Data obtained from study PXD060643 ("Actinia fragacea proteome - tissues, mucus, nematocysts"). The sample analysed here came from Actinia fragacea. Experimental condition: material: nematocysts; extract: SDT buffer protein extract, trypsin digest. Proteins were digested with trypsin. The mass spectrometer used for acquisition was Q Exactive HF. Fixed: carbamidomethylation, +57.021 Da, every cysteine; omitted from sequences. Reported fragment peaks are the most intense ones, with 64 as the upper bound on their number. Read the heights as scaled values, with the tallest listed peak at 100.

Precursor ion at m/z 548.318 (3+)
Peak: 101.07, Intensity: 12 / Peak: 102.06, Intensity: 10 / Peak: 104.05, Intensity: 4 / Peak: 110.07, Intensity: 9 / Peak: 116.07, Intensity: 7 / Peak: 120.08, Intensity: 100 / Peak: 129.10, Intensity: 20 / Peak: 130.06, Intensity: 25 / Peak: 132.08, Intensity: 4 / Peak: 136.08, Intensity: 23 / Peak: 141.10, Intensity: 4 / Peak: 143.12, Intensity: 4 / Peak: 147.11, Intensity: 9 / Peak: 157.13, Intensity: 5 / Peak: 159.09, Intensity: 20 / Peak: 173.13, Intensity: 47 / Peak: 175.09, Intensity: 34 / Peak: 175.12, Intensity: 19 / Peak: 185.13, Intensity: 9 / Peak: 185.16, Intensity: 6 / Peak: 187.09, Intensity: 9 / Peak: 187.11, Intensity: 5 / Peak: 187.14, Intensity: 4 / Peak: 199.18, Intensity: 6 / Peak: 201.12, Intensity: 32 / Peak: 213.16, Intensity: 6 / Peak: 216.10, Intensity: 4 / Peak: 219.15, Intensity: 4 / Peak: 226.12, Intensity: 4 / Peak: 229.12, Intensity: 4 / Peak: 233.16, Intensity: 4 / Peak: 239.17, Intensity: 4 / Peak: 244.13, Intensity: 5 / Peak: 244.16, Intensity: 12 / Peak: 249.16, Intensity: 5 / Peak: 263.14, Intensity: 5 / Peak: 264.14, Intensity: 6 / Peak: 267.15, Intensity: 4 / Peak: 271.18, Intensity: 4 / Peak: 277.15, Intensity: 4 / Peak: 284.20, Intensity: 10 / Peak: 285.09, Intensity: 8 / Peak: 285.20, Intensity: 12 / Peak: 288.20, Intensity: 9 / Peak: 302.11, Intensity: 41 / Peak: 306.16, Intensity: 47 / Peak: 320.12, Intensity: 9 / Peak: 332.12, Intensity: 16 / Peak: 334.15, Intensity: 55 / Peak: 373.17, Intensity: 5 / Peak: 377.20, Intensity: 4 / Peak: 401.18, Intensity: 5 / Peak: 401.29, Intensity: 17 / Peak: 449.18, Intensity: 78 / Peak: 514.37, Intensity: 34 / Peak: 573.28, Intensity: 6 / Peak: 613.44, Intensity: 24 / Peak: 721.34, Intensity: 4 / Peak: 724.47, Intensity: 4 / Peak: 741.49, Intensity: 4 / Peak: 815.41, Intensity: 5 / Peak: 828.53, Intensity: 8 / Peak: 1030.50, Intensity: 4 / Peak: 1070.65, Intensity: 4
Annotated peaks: 175.12 [y(1) +R], 288.20 [y(2) +L], 401.29 [y(3) +L], 514.37 [y(4) +L], 613.44 [y(5) +V], 741.49 [y(6) +Q], 828.53 [y(7) +S], 1070.65 [y(9) +IE], 201.12 [b(2) +TV], 573.28 [b(5) +DKE], 815.41 [b(7) +IE], 1030.50 [b(9) +SQ], 271.18 [y(2)-NH3], 724.47 [y(6)-NH3], 173.13 [a(2)], 373.17 [DKE internal], 101.07 [imm(Q)], 102.06 [imm(E)]
Best candidate: TVDKEIESQVLLLR
ID confidence: 0.99
Modified residues: none
Formula: C72H127N19O24
Theoretical neutral mass: 1641.9301 Da
Explained intensity: 27%
Bond coverage: 9 of 13
Measured neutral mass: 1641.932 Da
Stretches of unproven order: T1-V2, D3-E5, I6-E7